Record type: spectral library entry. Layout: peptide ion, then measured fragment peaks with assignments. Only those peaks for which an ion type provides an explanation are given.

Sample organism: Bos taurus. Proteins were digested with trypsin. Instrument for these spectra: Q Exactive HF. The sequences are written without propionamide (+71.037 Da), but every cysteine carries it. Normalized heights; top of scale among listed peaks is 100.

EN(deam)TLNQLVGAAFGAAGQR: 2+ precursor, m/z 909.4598
175.119	13	y1
228.134	5	internal-LN
328.113	5	b3-H2O
356.193	7	internal-LNQ
360.197	5	y3
431.236	5	y4
441.198	7	b4-H2O
502.276	5	y5
555.239	12	b5-H2O
556.224	5	b5-NH3
559.295	15	y6
573.246	6	b5
683.301	12	b6-H2O
684.286	12	b6-NH3
706.364	13	y7
777.405	21	y8
796.381	14	b7-H2O
797.372	7	b7-NH3
814.398	6	b7
848.432	13	y9
888.418	5	y10-NH3
896.433	5	b8-NH3
905.457	100	y10
913.450	8	b8
1004.521	53	y11
1117.609	28	y12
1245.659	15	y13
1359.717	14	y14
How sure: 95%